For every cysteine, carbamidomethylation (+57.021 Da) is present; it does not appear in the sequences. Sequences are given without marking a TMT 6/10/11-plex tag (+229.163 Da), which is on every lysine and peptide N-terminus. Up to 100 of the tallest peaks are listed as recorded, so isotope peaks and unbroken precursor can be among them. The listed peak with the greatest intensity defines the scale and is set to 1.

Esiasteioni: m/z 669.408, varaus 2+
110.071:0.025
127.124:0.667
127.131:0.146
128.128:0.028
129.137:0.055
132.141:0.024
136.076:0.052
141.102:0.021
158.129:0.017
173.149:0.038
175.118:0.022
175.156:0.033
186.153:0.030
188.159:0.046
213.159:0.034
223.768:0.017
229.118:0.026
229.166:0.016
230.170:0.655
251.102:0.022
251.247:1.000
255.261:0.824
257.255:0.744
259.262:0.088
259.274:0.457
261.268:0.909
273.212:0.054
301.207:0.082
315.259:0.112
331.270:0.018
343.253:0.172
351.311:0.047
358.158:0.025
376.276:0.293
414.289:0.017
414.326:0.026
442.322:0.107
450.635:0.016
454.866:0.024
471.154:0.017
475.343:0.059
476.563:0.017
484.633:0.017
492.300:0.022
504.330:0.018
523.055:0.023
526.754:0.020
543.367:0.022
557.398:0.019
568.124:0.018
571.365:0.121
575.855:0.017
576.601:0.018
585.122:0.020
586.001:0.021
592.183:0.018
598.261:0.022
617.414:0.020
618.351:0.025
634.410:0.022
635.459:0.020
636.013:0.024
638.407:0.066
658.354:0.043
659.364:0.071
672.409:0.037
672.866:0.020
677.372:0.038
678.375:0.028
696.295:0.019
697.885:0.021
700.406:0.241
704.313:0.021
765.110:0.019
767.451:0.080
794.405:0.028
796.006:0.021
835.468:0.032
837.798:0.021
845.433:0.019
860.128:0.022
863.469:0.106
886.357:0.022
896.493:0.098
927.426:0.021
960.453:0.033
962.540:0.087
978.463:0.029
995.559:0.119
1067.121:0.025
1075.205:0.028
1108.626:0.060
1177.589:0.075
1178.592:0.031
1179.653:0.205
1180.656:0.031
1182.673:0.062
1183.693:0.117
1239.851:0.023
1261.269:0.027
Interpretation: LVEEYVK (confidence 0.99)
Chemical formula: C57[13C]8H106N10[15N]2O17
Monoisotopic mass: 1336.8008 Da
Share of listed intensity explained: 35%
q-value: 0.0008
Organism: Mytilus galloprovincialis
Measured neutral mass: 1336.801 Da
Order not shown by the fragments: none
Fragment assignments: 376.276 y1, 475.343 y2, 638.407 y3, 767.451 y4, 896.493 y5, 995.559 y6, 343.253 b1, 442.322 b2, 571.365 b3, 700.406 b4, 863.469 b5, 962.540 b6, 315.259 a1, 414.326 a2, 543.367 a3, 672.409 a4, 358.158 int. VEE, 136.076 Y immonium, 230.170 tag ion, 127.124 reporter, 127.131 reporter, 128.128 reporter, 129.137 reporter

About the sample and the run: Sample from Mytilus galloprovincialis. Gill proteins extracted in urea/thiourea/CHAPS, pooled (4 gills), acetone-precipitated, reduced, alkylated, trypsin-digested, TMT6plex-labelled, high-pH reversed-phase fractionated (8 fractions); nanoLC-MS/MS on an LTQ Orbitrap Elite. For digestion, trypsin was used. Data acquired on LTQ Orbitrap Elite.